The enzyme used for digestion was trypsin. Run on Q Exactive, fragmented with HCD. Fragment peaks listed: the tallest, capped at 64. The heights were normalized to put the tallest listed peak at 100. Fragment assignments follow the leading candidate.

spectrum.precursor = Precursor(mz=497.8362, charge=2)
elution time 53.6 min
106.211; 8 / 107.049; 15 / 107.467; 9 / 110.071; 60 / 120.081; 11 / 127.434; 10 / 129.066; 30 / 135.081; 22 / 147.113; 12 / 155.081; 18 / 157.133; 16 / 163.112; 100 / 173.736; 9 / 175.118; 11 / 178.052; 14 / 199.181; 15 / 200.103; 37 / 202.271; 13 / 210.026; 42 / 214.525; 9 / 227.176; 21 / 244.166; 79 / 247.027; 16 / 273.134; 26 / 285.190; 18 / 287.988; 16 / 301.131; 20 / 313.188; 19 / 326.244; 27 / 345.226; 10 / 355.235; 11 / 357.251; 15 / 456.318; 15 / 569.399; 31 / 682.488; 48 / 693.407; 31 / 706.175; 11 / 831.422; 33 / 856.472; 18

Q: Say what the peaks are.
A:
y1 147.113
y2 244.166
y3 357.251
y4 456.318
y5 569.399
y6 682.488
b2 129.066
b3 200.103
b4 313.188
a4 285.190
int. LLV 326.244
int. GALL 355.235

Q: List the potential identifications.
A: AGALLLVLPK (firm)

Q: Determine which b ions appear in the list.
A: b2, b3 and b4.

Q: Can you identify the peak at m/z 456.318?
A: At m/z 456.318 the ion is y4, which denotes the last 4 residues (VLPK), charge 1+.

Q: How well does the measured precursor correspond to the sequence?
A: m/z (calc) = 497.8366; error = -0.8 ppm.